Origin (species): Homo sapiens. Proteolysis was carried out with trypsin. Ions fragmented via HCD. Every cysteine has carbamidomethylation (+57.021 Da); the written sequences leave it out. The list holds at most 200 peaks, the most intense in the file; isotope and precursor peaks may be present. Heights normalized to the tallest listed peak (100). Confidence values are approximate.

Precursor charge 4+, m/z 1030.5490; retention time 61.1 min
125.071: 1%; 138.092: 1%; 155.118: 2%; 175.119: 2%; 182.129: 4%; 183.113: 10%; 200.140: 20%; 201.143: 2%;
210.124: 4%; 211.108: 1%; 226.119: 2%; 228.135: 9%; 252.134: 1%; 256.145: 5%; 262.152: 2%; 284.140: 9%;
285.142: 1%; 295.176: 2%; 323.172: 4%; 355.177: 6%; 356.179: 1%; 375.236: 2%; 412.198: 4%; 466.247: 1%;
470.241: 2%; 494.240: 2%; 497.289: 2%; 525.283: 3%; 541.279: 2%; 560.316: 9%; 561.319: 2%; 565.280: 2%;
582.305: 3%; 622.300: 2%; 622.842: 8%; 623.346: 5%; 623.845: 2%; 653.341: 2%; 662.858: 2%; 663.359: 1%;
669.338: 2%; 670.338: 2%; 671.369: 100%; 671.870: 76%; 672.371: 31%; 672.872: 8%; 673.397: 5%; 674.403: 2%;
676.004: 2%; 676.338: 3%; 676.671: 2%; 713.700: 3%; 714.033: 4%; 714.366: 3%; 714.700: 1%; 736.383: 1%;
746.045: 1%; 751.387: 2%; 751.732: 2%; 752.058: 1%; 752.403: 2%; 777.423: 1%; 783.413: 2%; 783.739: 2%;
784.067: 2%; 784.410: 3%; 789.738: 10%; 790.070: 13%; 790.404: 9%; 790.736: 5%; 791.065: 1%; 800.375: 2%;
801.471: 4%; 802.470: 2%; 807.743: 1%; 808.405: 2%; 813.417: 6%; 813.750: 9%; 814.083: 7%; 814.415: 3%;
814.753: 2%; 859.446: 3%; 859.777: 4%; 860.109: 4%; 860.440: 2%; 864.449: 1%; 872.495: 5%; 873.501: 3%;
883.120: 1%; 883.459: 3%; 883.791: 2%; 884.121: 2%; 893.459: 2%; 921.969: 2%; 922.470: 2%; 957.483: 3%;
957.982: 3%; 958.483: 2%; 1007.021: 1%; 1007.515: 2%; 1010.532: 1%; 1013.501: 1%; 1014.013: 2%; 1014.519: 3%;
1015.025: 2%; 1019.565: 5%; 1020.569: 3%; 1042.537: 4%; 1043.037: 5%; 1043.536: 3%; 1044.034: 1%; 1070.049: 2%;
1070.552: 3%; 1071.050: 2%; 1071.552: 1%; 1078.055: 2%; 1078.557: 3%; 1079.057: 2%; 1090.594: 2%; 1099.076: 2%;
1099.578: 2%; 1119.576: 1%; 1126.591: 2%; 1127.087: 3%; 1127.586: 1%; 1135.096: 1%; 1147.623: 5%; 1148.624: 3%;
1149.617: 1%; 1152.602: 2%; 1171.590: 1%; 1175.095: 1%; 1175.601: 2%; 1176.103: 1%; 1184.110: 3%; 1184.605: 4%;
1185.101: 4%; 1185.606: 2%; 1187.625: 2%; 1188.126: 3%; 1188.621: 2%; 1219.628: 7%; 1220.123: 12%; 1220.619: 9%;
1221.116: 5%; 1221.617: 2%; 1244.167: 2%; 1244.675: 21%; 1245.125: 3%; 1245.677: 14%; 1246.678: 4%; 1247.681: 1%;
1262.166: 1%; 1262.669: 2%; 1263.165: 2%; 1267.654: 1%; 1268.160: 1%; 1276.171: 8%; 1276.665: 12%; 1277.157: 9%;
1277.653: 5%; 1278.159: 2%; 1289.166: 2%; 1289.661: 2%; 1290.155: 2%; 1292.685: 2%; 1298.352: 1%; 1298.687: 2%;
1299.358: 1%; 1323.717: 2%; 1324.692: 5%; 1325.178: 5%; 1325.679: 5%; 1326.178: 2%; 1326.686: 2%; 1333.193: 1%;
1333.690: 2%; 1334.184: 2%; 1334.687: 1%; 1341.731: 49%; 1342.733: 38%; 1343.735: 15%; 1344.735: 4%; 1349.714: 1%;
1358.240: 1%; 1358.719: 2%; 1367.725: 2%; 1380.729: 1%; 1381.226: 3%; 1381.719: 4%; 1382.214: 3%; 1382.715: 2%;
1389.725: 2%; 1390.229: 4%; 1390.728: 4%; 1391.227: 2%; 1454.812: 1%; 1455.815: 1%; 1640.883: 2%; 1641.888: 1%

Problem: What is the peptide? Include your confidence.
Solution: QVPWAGIGAM[Oxidation]PALHTLNLDHNLIDALPPGAFAQLGQLSR (99%)

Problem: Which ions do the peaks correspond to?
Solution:
175.119: y1 +R
262.152: y2 +S
375.236: y3 +L
560.316: y5 +GQ
673.397: y6 +L
872.495: y8 +AQ
1019.565: y9 +F
1090.594: y10 +A
1147.623: y11 +G
1244.675: y12 +P
622.842: y12++
1341.731: y13 +P
671.369: y13++
1454.812: y14 +L
1640.883: y16 +DA
228.135: b2 +QV
582.305: b5 +PWA
752.403: b7 +GI
1070.049: b20++
713.700: b20+++
1333.193: b25++
1389.725: b26++ +L
1010.532: b29+++ +PPG
1323.717: y13-H2O
1324.692: y13-NH3
662.858: y13-NH3++
210.124: b2-H2O
211.108: b2-NH3
494.240: b4-NH3
565.280: b5-NH3
622.300: b6-NH3
1175.095: b22-NH3++
1380.729: b26-H2O++
200.140: a2
226.119: int. PGA
252.134: int. PPG
256.145: int. PW-CO
284.140: int. PW
323.172: int. PPGA
355.177: int. PWA
412.198: int. PWAG
470.241: int. PPGAF
525.283: int. PWAGI
541.279: int. PPGAFA
201.143: a2 iso1
285.142: int. PW iso1
356.179: int. PWA iso1
561.319: y5 iso1
623.346: y12++ iso1
623.845: y12++ iso2
663.359: y13-NH3++ iso1
671.870: y13++ iso1
672.371: y13++ iso2
672.872: y13++ iso3
674.403: y6 iso1
714.033: b20+++ iso1
714.366: b20+++ iso2
714.700: b20+++ iso3
873.501: y8 iso1
1020.569: y9 iso1
1070.552: b20++ iso1
1071.050: b20++ iso2
1071.552: b20++ iso3
1148.624: y11 iso1
1149.617: y11 iso2
1175.601: b22-NH3++ iso1
1176.103: b22-NH3++ iso2
1245.677: y12 iso1
1246.678: y12 iso2
1247.681: y12 iso3
1333.690: b25++ iso1
1334.184: b25++ iso2
1334.687: b25++ iso3
1342.733: y13 iso1
1343.735: y13 iso2
1344.735: y13 iso3
1381.226: b26-H2O++ iso1
1381.719: b26-H2O++ iso2
1382.214: b26-H2O++ iso3
1390.229: b26++ iso1
1390.728: b26++ iso2
1391.227: b26++ iso3
1455.815: y14 iso1
1641.888: y16 iso1